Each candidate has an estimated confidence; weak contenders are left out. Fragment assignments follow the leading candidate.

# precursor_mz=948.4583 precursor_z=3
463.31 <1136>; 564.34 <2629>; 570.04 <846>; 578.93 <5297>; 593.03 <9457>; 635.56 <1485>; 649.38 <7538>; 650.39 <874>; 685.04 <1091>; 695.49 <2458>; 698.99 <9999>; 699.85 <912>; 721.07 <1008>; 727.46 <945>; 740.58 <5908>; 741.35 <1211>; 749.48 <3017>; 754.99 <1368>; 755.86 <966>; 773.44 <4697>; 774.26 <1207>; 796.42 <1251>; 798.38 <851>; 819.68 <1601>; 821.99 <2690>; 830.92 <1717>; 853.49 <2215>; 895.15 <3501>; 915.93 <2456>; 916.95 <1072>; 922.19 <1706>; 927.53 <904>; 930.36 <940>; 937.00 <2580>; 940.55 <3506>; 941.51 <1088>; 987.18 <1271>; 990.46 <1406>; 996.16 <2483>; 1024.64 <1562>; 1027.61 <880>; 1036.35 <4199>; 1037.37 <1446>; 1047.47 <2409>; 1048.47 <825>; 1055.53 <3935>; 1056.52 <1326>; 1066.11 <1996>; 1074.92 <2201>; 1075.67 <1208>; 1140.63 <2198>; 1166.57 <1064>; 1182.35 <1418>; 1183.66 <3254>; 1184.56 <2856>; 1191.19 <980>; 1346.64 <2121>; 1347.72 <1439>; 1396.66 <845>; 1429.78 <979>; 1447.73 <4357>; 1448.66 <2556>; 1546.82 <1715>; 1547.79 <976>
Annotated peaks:
463.31: y2 +SK[+229.1629]
564.34: y3 +T
695.49: y4 +M
796.42: y5 +T
853.49: y6 +G
940.55: y7 +S
1055.53: y8 +D
1183.66: y9 +Q
1346.64: y10 +Y
1447.73: y11 +T
1546.82: y12 +V
927.53: y15 2+ +GHL
1036.35: y17 2+ +GC[+57.0215]
773.44: b5
990.46: b7 +GC[+57.0215]
1047.47: b8 +G
593.03: b9 2+ +H
649.38: b10 2+ +L
1396.66: b11 +V
698.99: b11 2+
749.48: b12 2+ +T
895.15: b14 2+ +YQ
996.16: b16 2+ +DS
1024.64: b17 2+ +G
1074.92: b18 2+ +T
1140.63: b19 2+ +M
1191.19: b20 2+ +T
740.58: b12-H2O 2+
987.18: b16-H2O 2+
1066.11: b18-H2O 2+
830.92: b13 2+ or y13 2+
1166.57: b9-H2O or y9-NH3
774.26: b5 M+1
941.51: y7 M+1
1048.47: b8 M+1
1056.52: y8 M+1
1347.72: y10 M+1
1448.66: y11 M+1
1547.79: y12 M+1
ID: [+229.1629]-EELGDGC[+57.0215]GHLVTYQDSGTMTSK[+229.1629]
Confidence: 99%
PTMs: a TMT 6/10/11-plex tag on the N-terminus, carbamidomethylation on C7 and a TMT 6/10/11-plex tag on K22
Chemical formula: C113[13C]8H193N29[15N]2O43S2
Error: +0.4 ppm
Share of listed intensity explained: 74%
Bonds covered: 15 of 21
Residues the ladder does not order: E1-D5, G6-C7, S21-K22

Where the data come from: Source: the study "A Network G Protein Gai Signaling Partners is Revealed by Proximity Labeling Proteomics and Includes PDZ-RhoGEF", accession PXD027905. Organism: Homo sapiens. Digestion protease: trypsin. Fragmentation: CID; instrument: Orbitrap Fusion. Fragment tolerance: 0.5 m/z.